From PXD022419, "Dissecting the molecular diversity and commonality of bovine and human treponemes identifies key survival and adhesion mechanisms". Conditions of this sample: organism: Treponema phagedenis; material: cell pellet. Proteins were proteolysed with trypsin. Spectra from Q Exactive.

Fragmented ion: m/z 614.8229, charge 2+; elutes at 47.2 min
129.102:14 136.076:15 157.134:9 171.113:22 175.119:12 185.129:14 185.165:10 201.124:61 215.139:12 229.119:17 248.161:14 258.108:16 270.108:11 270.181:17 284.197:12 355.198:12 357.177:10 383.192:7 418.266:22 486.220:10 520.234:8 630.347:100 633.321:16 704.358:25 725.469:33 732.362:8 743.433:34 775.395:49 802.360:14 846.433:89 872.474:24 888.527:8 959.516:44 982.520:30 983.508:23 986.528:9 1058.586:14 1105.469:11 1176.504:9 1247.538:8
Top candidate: DIQELPDGITK
Certainty: high
Mods: none | Molecular formula: C53H89N13O20 | Precursor error: -2.8 ppm | Share of listed intensity explained: 43% | Backbone bonds with an ion: 6 of 10 | Precursor neutral mass: 1227.631 Da
Fragment assignments: 248.16 [y_2 +TK]; 418.27 [y_4 +GI]; 630.35 [y_6 +PD]; 743.43 [y_7 +L]; 872.47 [y_8 +E]; 229.12 [b_2 +DI]; 357.18 [b_3 +Q]; 486.22 [b_4 +E]; 129.10 [y_1-H2O]; 982.52 [y_9-H2O]; 983.51 [y_9-NH3]; 201.12 [a_2]; 270.11 [internal-PDG]; 383.19 [internal-LPDG]